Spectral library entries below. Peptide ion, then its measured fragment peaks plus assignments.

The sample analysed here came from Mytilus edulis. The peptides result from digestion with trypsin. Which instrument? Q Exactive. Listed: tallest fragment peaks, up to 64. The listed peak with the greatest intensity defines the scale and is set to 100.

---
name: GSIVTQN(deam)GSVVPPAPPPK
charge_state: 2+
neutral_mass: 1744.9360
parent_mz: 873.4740
peaks:
- [703.411, 100, "y7+"]
- [688.814, 79]
- [438.269, 68, "y4+"]
- [1376.623, 57]
- [1279.568, 26]
- [1160.627, 25, "y12+"]
- [341.217, 23, "y3+"]
- [240.133, 23, "b3-H2O+"]
- [1067.486, 18]
- [258.144, 15, "b3+"]
- [258.108, 12]
- [1182.519, 12]
- [802.485, 10, "y8+"]
- [939.430, 10]
- [685.406, 10]
- [739.358, 9]
- [230.112, 9, "internal-TQ"]
- [244.165, 9, "y2+"]
- [1389.740, 8, "y14+"]
- [371.190, 7]
- [640.287, 7]
- [240.096, 7]
- [353.180, 6]
- [1271.657, 6, "y13-NH3+"]
- [576.288, 6]
- [988.575, 6, "y10+"]
- [1489.717, 5]
- [575.316, 5]
- [357.212, 5, "b4+"]
- [213.087, 5]
- [201.122, 5, "internal-SI"]
- [341.144, 5]
- [341.180, 4]
- [868.389, 3]
- [266.148, 3, "internal-PPA"]
- [688.695, 3]
- [458.262, 3, "b5+"]
- [195.112, 3, "internal-PP"]
- [438.207, 3]
- [1050.448, 3]
- [606.357, 3, "y6+"]
- [1288.699, 3]
- [1280.588, 3]
- [310.138, 3]
- [212.102, 3, "internal-TQ-H2O"]
- [175.118, 2]
- [363.202, 2, "internal-PPAP"]
- [129.101, 2, "y1-H2O+"]
- [452.176, 2]
- [509.233, 2]
- [310.173, 2]
- [864.911, 2]
- [1142.627, 2]
- [901.547, 2, "y9+"]
- [329.217, 2, "a4+"]
- [424.182, 2]
- [195.075, 2]
- [327.166, 2]
- [185.091, 2]
- [420.260, 2, "y4-H2O+"]
- [1075.449, 2]
- [1045.582, 2]
- [138.054, 2]
- [638.273, 2]
Probability correct: 98%

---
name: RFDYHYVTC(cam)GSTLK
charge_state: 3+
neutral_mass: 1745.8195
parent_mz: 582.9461
peaks:
- [606.301, 100]
- [419.201, 94, "b3+"]
- [950.473, 89]
- [605.300, 79]
- [719.320, 78, "b5+"]
- [129.102, 77, "y1-H2O+"]
- [136.075, 71, "Y immonium"]
- [360.163, 53, "b5++"]
- [766.376, 47, "y7+"]
- [497.279, 45]
- [994.483, 42]
- [346.167, 42]
- [779.420, 38]
- [147.112, 38, "y1+"]
- [130.085, 36, "y1-NH3+"]
- [792.407, 34]
- [703.416, 33]
- [438.269, 33]
- [1051.530, 33]
- [441.698, 31, "b6++"]
- [187.143, 30]
- [143.117, 29]
- [175.118, 29]
- [865.440, 28, "y8+"]
- [505.291, 27, "y5+"]
- [665.323, 27, "y6+"]
- [948.475, 26]
- [691.325, 25, "a5+"]
- [522.312, 21]
- [215.138, 20]
- [240.132, 20]
- [893.447, 20]
- [390.197, 19]
- [504.278, 19]
- [993.476, 18]
- [232.138, 18]
- [882.387, 17, "b6+"]
- [197.127, 17]
- [793.398, 17]
- [200.138, 17]
- [533.255, 17]
- [889.461, 17]
- [491.222, 16, "b7++"]
- [791.392, 16]
- [705.389, 16]
- [187.106, 15]
- [282.180, 15]
- [1029.505, 14, "y9+ isotope"]
- [1028.505, 14, "y9+"]
- [301.127, 14]
- [173.127, 14]
- [341.216, 14]
- [258.143, 9]
- [819.429, 9]
- [617.362, 9]
- [201.122, 9]
- [981.457, 9, "b7+"]
- [142.122, 8]
- [938.451, 8]
- [745.418, 8]
- [233.164, 8]
- [183.148, 8]
- [244.165, 8]
- [361.241, 8, "y3+"]
Probability correct: 99%

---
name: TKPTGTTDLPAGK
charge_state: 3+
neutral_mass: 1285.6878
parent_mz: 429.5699
peaks:
- [372.223, 100, "y4+"]
- [129.102, 96, "y1-H2O+"]
- [204.134, 42, "y2+"]
- [275.171, 26, "y3+"]
- [573.251, 20, "internal-PTGTTD"]
- [485.313, 19]
- [600.334, 17, "y6+"]
- [141.102, 13, "internal-PA-CO"]
- [186.123, 13, "y2-H2O+"]
- [555.239, 12]
- [169.097, 12, "internal-PA"]
- [186.616, 12, "y4++"]
- [147.112, 11, "y1+"]
- [171.112, 11, "internal-PT-CO"]
- [230.149, 11, "b2+"]
- [802.391, 11, "b8+"]
- [226.118, 10, "internal-PAG"]
- [339.165, 10]
- [354.212, 10, "y4-H2O+"]
- [244.129, 9]
- [130.086, 9, "y1-NH3+"]
- [199.108, 9, "internal-PT"]
- [701.384, 6, "y7+"]
- [212.139, 6, "b2-H2O+"]
- [412.217, 6]
- [217.081, 6, "internal-TD"]
- [238.119, 6, "internal-PTG-H2O"]
- [357.177, 6, "internal-PTGT"]
- [285.157, 5]
- [201.122, 5]
- [784.385, 5, "b8-H2O+"]
- [256.129, 5, "internal-PTG"]
- [537.229, 5]
- [568.306, 5, "b6-H2O+"]
- [511.269, 4]
- [586.316, 4, "b6+"]
- [185.128, 4]
- [823.426, 4]
- [326.174, 3]
- [115.087, 3]
- [486.309, 3]
- [357.139, 3]
- [270.660, 2]
- [159.076, 2, "internal-TG"]
- [181.096, 2, "internal-PT-H2O"]
- [171.076, 2]
- [440.212, 2]
- [110.071, 2]
- [204.115, 2]
- [924.479, 2]
- [214.118, 2]
- [141.065, 2, "internal-TG-H2O"]
- [513.268, 2]
- [650.314, 2]
- [422.203, 2]
- [960.497, 1, "y10+"]
- [495.255, 1]
- [101.107, 1, "K immonium"]
- [942.485, 1, "y10-H2O+"]
- [450.234, 1]
- [311.170, 1]
- [213.123, 1, "b2-NH3+"]
- [355.200, 1, "y4-NH3+"]
- [240.134, 1]
Probability correct: 99%

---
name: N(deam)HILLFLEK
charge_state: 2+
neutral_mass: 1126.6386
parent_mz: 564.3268
peaks:
- [86.097, 100, "L/I immonium"]
- [225.098, 82, "a2+"]
- [156.076, 69]
- [253.092, 41, "b2+"]
- [147.113, 40, "y1+"]
- [84.081, 40, "K-NH3 immonium"]
- [129.102, 39, "y1-H2O+"]
- [235.082, 36, "b2-H2O+"]
- [762.473, 34, "y6+"]
- [120.080, 34, "F immonium"]
- [130.086, 31, "y1-NH3+"]
- [110.071, 30, "H immonium"]
- [875.559, 29, "y7+"]
- [258.144, 27, "y2-H2O+"]
- [374.243, 23, "internal-LLF"]
- [366.175, 23, "b3+"]
- [136.076, 23]
- [227.174, 23, "internal-IL"]
- [164.081, 22]
- [536.308, 21, "y4+"]
- [276.154, 20, "y2+"]
- [389.239, 19, "y3+"]
- [236.066, 18, "b2-NH3+"]
- [261.159, 18, "internal-LF"]
- [649.393, 17, "y5+"]
- [348.165, 15, "b3-H2O+"]
- [479.262, 14, "b4+"]
- [340.258, 14, "internal-ILL"]
- [740.330, 14]
- [592.343, 13, "b5+"]
- [102.055, 13, "E immonium"]
- [461.247, 13, "b4-H2O+"]
- [199.180, 12, "internal-IL-CO"]
- [739.413, 11, "b6+"]
- [487.329, 10, "internal-ILLF"]
- [233.165, 10, "internal-LF-CO"]
- [84.045, 9, "E-H2O immonium"]
- [574.333, 9, "b5-H2O+"]
- [240.133, 9, "b4++"]
- [234.144, 8]
- [721.398, 8, "b6-H2O+"]
- [394.125, 7]
- [503.285, 7, "internal-LFLE"]
- [506.811, 7, "y8++"]
- [626.231, 7]
- [349.151, 7, "b3-NH3+"]
- [577.279, 7]
- [555.322, 7, "p-H2O++"]
- [725.297, 6]
- [223.154, 6, "internal-HI-CO"]
- [207.087, 6]
- [201.123, 6]
- [159.091, 6]
- [459.334, 6]
- [726.289, 6]
- [839.374, 5]
- [320.172, 5]
- [627.219, 5]
- [208.071, 5]
- [251.150, 5, "internal-HI"]
- [853.424, 5]
- [243.133, 5, "internal-LE"]
- [215.138, 5, "internal-LE-CO"]
- [88.040, 5, "a1+"]
Probability correct: 99%